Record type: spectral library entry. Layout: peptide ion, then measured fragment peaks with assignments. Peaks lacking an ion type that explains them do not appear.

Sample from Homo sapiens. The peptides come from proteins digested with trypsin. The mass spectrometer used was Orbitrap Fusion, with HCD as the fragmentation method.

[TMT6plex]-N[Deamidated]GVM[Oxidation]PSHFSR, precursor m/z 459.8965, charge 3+
230.17/999 tag ion
501.28/951 b3
175.12/768 y1
402.21/458 b2
730.36/430 y6
473.30/372 a3
546.28/306 y4
409.22/304 y3
633.31/295 y5
345.20/271 b1
158.09/268 y1-NH3
584.32/181 b4-CH4SO
273.64/150 y4^2+
438.56/140 precursor-CH4SO^3+
262.15/88 y2
648.32/82 b4
374.22/75 a2
Reliability: 99%

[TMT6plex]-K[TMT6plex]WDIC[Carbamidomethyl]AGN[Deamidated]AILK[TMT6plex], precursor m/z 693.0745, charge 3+
444.77/999 b3^2+
230.17/649 tag ion
376.27/462 y1
673.48/370 y4
489.36/342 y2
702.87/297 b8^2+
581.33/229 b5^2+
738.39/162 b9^2+
888.54/155 b3
602.45/140 y3
845.52/139 y6
788.51/95 y5
916.57/86 y7
1076.59/81 y8
645.36/78 b7^2+
616.84/69 b6^2+
587.43/65 b1
294.22/63 b1^2+
1189.67/58 y9
1404.74/56 b8
501.31/53 b4^2+
133.04/37 imm(C(cam))
Reliability: 99%

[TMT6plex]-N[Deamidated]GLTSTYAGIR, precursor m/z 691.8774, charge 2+
230.17/999 tag ion
345.20/878 b1
1038.55/870 y10
175.12/456 y1
136.08/294 imm(Y)
804.43/155 b6
1095.55/137 b9
158.09/137 y1-NH3
143.12/110 internal GL-CO
786.41/101 b6-H2O
967.50/81 b7
328.20/81 y3-NH3
703.39/74 b5
767.40/69 y7
598.34/68 b4-H2O
1020.54/68 y10-H2O
868.46/63 y8
515.30/62 b3
616.35/55 b4
171.11/54 internal GL
487.31/50 a3
682.87/49 precursor-H2O^2+
399.23/48 y4-NH3
Reliability: 99%

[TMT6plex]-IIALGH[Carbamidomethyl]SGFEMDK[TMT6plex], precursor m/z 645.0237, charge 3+
230.17/999 tag ion
376.27/626 y1
697.48/380 b5
527.37/267 b3
640.46/163 b4
343.25/156 b1
1042.51/154 y7
446.28/139 b6^2+
456.34/118 b2
955.48/117 y6
622.34/98 y3
315.26/78 a1
518.31/74 b8^2+
509.30/67 b8-H2O^2+
751.39/58 y4
491.30/55 y2
490.30/50 b7^2+ 13C
489.80/47 b7^2+
120.08/43 imm(F)
898.46/37 y5
Reliability: 90%